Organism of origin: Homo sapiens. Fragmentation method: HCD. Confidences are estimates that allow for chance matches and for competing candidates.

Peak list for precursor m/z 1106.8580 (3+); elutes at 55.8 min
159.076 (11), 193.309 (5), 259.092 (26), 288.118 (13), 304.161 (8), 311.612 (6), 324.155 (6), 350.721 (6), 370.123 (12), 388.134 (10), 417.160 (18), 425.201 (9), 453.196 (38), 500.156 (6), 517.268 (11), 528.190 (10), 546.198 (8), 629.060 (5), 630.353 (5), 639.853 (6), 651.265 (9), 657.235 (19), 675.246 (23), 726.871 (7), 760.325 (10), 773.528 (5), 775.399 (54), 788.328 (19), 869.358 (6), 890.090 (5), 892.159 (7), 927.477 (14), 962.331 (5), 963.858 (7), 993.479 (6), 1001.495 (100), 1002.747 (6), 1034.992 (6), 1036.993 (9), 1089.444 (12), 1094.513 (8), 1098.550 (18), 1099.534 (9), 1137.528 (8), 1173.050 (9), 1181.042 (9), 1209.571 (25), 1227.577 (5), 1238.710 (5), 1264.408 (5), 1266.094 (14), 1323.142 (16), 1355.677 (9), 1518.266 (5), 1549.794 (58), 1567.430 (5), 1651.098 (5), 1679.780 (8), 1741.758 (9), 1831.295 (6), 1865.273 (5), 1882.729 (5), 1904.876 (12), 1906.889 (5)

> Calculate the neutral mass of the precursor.
Applying (m/z − 1.00728) × 3 yields 3317.552 Da.

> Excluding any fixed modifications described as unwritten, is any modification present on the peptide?
No, nothing to report.

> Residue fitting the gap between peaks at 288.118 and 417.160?
Gap 129.042: glutamate (E), residue mass 129.043.

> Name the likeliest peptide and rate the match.
SAEEEELLGSSGGAPPEEPPKEGNPAEINVER
ID confidence: 99%

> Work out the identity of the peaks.
y2 304.161, y4 517.268, y5 630.353, y8 927.477, y10 1098.550, y11 1227.577, y12 1355.677, y13^2+ 726.871, y14 1549.794, y14^2+ 775.399, y18^2+ 1001.495, y24^2+ 1209.571, b2 159.076, b3 288.118, b4 417.160, b5 546.198, b6 675.246, b7 788.328, b5-H2O 528.190, b6-H2O 657.235, int. EE 259.092, int. PPE 324.155, int. EEE-H2O 370.123, int. EEE 388.134, int. PPEE 453.196

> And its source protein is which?
Serrate RNA effector molecule homolog (SRRT, Q9BXP5), residues 570 to 601.